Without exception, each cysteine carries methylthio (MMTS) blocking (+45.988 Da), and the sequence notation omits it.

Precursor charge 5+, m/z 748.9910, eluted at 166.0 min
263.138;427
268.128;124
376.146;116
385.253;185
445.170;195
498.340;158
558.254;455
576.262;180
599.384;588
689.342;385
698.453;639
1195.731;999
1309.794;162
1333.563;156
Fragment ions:
m/z 385.253: y3
m/z 498.340: y4
m/z 599.384: y5
m/z 698.453: y6
m/z 1195.731: y11
m/z 1333.563: b13
m/z 376.146: int(PDY)
m/z 576.262: int(PDYSI)
m/z 689.342: int(PDYSII)
Peptide candidates: {"VDSNSDNNSSNKAPNITVPDYSIIPTSVLVTLLPR": 0.60}
Measured neutral mass: 3739.919 Da

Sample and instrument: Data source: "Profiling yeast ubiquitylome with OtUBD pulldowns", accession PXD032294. Sample species: Saccharomyces cerevisiae. The sample: material: whole cell lysate, affinity pulldown eluate; medium: YPD; time: mid-exponential phase. Proteolysis: trypsin. Run on Q Exactive.